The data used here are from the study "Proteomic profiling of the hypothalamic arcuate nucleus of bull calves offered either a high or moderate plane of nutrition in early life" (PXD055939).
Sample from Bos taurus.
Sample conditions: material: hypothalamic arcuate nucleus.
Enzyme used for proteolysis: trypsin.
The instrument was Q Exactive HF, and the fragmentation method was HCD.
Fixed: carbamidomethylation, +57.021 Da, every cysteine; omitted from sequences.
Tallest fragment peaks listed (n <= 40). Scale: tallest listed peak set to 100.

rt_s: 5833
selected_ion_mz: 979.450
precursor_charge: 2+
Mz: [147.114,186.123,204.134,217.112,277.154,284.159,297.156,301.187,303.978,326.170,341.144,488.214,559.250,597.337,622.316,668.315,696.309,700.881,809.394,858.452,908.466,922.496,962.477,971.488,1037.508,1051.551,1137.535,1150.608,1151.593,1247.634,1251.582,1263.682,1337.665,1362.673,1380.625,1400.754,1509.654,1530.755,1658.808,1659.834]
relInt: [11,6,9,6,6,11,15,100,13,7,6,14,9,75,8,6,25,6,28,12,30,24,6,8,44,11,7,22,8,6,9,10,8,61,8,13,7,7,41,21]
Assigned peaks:
* 147.114 = y1+
* 1251.582 = y11+
* 1380.625 = y12+
* 1509.654 = y13+
* 284.159 = b3-H2O+
Matches:
1. TSLFEEDDEDDLFAIAK	highly likely, 90%
Formula: C86H128N18O34 | Matched intensity: 6% | Bond coverage: 4 of 16 | Species: Bos taurus | Observed mass: 1956.885 Da | Order not shown by the fragments: T1-F4, D7-A16